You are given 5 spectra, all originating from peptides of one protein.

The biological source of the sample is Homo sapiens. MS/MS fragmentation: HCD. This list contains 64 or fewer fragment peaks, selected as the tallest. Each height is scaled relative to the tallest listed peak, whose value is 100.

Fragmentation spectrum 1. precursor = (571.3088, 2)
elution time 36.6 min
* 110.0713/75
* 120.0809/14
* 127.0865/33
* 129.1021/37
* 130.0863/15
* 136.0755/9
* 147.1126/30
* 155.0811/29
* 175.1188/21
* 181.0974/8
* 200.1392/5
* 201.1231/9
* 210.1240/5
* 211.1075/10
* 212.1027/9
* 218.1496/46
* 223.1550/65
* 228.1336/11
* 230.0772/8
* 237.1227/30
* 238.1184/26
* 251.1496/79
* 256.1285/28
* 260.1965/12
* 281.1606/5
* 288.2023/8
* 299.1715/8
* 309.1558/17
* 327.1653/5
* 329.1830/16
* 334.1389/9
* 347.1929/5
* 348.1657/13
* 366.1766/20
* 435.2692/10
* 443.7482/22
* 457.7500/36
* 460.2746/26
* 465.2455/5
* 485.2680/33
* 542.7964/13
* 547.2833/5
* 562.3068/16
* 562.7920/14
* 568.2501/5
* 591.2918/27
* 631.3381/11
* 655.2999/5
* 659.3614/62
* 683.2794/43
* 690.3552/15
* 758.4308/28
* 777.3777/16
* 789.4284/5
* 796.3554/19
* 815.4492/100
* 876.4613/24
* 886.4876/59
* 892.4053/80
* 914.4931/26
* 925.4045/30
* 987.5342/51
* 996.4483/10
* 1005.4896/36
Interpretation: GPTAGVSHFLR
Confidence: very strong, 99%
Marked peaks:
immonium H	110.0713
immonium F	120.0809
a2	127.0865
b2	155.0811
y1	175.1188
a3	228.1336
b3-H2O	238.1184
b3	256.1285
y2	288.2023
a4	299.1715
b4-H2O	309.1558
b4	327.1653
internal-TAGV	329.1830
b5-H2O	366.1766
y3	435.2692
y8 2+	443.7482
b6-H2O	465.2455
y9-H2O 2+	485.2680
y10 2+	542.7964
prec-H2O 2+	562.3068
prec-NH3 2+	562.7920
y5	659.3614
y6	758.4308
y7	815.4492
y8	886.4876
y9	987.5342

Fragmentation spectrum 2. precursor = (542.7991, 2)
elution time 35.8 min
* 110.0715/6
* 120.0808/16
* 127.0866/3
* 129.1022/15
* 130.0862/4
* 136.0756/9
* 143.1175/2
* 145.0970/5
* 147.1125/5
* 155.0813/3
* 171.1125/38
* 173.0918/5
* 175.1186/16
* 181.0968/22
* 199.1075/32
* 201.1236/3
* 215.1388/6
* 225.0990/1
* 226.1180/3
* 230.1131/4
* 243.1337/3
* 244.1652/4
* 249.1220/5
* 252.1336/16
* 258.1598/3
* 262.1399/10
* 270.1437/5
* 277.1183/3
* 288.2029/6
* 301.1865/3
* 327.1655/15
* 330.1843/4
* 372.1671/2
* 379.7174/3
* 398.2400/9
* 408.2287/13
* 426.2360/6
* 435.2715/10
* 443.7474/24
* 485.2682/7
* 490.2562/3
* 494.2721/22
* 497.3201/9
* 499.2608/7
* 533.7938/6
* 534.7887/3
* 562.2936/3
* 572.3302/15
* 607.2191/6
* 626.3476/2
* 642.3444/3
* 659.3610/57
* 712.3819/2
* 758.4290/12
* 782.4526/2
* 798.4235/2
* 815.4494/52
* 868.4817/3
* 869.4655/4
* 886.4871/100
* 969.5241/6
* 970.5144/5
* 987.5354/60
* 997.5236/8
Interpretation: PTAGVSHFLR
Confidence: very strong, 99%
Marked peaks:
immonium H	110.0715
immonium F	120.0808
internal-TA-CO	145.0970
internal-TA-H2O	155.0813
a2	171.1125
internal-TA	173.0918
y1	175.1186
b2-H2O	181.0968
b2	199.1075
internal-SH	225.0990
internal-TAG	230.1131
b3-H2O	252.1336
b3	270.1437
y2	288.2029
b4	327.1655
y5 2+	330.1843
internal-SHF	372.1671
y6 2+	379.7174
a5	398.2400
y7 2+	408.2287
b5	426.2360
y3	435.2715
y8 2+	443.7474
y9-H2O 2+	485.2682
y9 2+	494.2721
prec-H2O 2+	533.7938
y4	572.3302
y5	659.3610
y6	758.4290
y7-NH3	798.4235
y7	815.4494
y8-H2O	868.4817
y8-NH3	869.4655
y8	886.4871
y9-H2O	969.5241
y9-NH3	970.5144
y9	987.5354

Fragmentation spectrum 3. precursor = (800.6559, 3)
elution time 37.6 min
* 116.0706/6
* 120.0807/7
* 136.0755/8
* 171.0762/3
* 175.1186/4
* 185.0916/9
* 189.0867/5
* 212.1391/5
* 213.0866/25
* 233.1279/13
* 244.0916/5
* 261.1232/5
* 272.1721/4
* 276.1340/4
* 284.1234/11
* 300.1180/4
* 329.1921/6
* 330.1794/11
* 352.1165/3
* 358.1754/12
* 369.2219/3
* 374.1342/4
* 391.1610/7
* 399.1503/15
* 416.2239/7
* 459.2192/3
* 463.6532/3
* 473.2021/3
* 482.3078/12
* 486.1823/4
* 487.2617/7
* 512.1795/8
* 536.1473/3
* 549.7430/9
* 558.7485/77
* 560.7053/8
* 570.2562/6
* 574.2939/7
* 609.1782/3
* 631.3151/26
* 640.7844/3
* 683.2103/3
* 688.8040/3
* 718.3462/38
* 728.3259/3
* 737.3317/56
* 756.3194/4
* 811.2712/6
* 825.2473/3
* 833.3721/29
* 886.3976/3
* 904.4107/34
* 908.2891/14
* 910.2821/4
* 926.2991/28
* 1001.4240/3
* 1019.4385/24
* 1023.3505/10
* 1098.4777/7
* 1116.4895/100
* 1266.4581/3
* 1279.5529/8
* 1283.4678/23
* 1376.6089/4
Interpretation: SEC[Carbamidomethyl]C[Carbamidomethyl]FQDPPYPDADSGSASGPR
Confidence: very strong, 99%
Marked peaks:
immonium F	120.0807
immonium Y	136.0755
y1	175.1186
internal-DP-CO	185.0916
a2	189.0867
internal-DP	213.0866
internal-PY-CO	233.1279
internal-QD	244.0916
internal-PY	261.1232
y2	272.1721
internal-FQ	276.1340
internal-PDA	284.1234
y3	329.1921
internal-PPY	358.1754
internal-FQD	391.1610
internal-PDAD	399.1503
y4	416.2239
internal-DPPY	473.2021
internal-PDADS	486.1823
y5	487.2617
y12-H2O 2+	549.7430
y12 2+	558.7485
internal-PPYPD	570.2562
y6	574.2939
y7	631.3151
y14 2+	688.8040
y8	718.3462
y15-H2O 2+	728.3259
y15 2+	737.3317
y9	833.3721
y10-H2O	886.3976
y10	904.4107
y11-H2O	1001.4240
y11	1019.4385
y12-H2O	1098.4777
y12	1116.4895
b10-H2O	1266.4581
y13	1279.5529
y14	1376.6089

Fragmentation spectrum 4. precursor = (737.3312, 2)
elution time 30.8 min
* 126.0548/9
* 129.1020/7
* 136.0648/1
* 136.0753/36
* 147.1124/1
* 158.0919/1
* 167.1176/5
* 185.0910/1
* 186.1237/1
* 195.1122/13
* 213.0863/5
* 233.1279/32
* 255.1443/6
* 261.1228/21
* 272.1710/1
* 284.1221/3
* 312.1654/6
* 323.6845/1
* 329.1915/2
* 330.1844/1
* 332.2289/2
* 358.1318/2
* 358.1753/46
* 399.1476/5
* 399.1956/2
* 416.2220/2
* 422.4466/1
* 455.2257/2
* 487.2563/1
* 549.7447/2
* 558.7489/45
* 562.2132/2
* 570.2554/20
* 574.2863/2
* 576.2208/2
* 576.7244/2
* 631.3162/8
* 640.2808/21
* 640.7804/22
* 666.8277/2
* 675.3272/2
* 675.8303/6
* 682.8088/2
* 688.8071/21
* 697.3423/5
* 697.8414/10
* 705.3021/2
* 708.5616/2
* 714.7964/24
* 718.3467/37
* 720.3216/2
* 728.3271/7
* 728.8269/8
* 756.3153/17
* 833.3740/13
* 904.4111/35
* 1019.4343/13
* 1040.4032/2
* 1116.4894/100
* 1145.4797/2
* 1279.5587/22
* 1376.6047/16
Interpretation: PPYPDADSGSASGPR
Confidence: very strong, 99%
Marked peaks:
immonium Y	136.0753
y1-NH3	158.0919
a2	167.1176
internal-PD-CO	185.0910
b2	195.1122
internal-PD	213.0863
internal-PY-CO	233.1279
y2-NH3	255.1443
internal-PY	261.1228
y2	272.1710
internal-PDA	284.1221
y3-NH3	312.1654
y3	329.1915
a3	330.1844
b3	358.1753
internal-PDAD	399.1476
y4-NH3	399.1956
y4	416.2220
b4	455.2257
y5	487.2563
y12-H2O 2+	549.7447
y12 2+	558.7489
b5	570.2554
y6	574.2863
y7	631.3162
y13 2+	640.2808
y13 2+ isotope	640.7804
y14 2+	688.8071
y8	718.3467
prec-H2O 2+	728.3271
prec-NH3 2+	728.8269
b7	756.3153
y9	833.3740
y10	904.4111
y11	1019.4343
y12	1116.4894
b12	1145.4797
y13	1279.5587
y14	1376.6047

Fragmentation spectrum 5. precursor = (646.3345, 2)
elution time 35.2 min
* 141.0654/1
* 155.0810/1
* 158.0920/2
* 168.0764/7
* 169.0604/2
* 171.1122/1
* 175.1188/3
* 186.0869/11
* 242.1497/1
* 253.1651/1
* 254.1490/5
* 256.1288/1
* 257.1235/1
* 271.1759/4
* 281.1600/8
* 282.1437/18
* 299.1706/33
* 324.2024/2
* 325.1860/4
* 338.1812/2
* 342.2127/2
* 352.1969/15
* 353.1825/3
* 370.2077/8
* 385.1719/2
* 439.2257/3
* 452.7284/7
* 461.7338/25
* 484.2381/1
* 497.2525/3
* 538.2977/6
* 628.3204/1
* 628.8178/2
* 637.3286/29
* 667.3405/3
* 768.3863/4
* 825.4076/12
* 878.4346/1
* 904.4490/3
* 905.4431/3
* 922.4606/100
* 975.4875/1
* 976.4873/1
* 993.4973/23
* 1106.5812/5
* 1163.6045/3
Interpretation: QGLAPGTEVTYR
Confidence: very strong, 99%
Marked peaks:
internal-PG	155.0810
a2	158.0920
b2-H2O	168.0764
b2-NH3	169.0604
internal-GL	171.1122
y1	175.1188
b2	186.0869
internal-GLA	242.1497
internal-PGT	256.1288
a3	271.1759
b3-H2O	281.1600
b3-NH3	282.1437
b3	299.1706
y2	338.1812
a4	342.2127
b4-H2O	352.1969
b4-NH3	353.1825
b4	370.2077
internal-PGTE	385.1719
y3	439.2257
y8-H2O 2+	452.7284
y8 2+	461.7338
internal-PGTEV	484.2381
y9 2+	497.2525
y4	538.2977
prec-H2O 2+	637.3286
y5	667.3405
y6	768.3863
y7	825.4076
y8-H2O	904.4490
y8	922.4606
y9-H2O	975.4875
y9-H2O isotope	976.4873
y9	993.4973
y10	1106.5812
y11	1163.6045

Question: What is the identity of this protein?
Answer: Interleukin-12 receptor subunit beta-1 (IL12RB1, P42701).

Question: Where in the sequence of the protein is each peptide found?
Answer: SECCFQDPPYPDADSGSASGPR (27-48), PPYPDADSGSASGPR (34-48), GPTAGVSHFLR (68-78), PTAGVSHFLR (69-78), QGLAPGTEVTYR (272-283).

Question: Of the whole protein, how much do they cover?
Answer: 45 of its 662 residues (7%).